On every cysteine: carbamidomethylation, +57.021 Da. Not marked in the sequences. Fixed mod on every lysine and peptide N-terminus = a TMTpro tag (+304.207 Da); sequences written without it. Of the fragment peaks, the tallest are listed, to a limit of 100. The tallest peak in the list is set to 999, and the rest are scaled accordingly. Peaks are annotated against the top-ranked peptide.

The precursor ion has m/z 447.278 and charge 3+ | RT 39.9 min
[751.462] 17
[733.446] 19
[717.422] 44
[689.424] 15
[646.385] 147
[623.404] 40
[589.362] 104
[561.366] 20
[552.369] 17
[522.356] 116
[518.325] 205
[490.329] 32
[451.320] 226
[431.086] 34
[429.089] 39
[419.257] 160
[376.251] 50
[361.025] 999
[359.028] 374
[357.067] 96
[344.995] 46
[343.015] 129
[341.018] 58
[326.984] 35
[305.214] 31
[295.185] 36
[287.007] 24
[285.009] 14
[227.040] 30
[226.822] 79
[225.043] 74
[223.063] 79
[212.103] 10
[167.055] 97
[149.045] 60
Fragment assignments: 305.214 = cleaved tag, 419.257 = b_1, 451.320 = y_1, 490.329 = a_2, 518.325 = b_2, 522.356 = y_2, 561.366 = a_3, 589.362 = b_3, 623.404 = y_3, 646.385 = b_4, 689.424 = a_5, 717.422 = b_5, 733.446 = y_5-H2O, 751.462 = y_5
Top candidate: NVAGATAK
How sure: high
PTMs: only the fixed ones | Formula: C46[13C]14H104N12[15N]4O17 | Calculated monoisotopic mass: 1338.8116 Da | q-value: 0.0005 | Source protein: Lipoprotein (Bd0193, Q6MR99) | Protein's organism: Bdellovibrio bacteriovorus | Neutral mass: 1338.812 Da | Order not fixed by the main ion series: none

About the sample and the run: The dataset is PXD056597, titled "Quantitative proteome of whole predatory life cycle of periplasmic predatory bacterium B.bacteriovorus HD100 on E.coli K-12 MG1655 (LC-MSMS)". The sample was prepared from Bdellovibrio bacteriovorus HD100. Recorded for this sample: strain: HD100 and K-12 MG1655; material: cell pellet; genotype: wild type; medium: Ca/HEPES buffer. Digestion: trypsin. Measured on Orbitrap Fusion Lumos.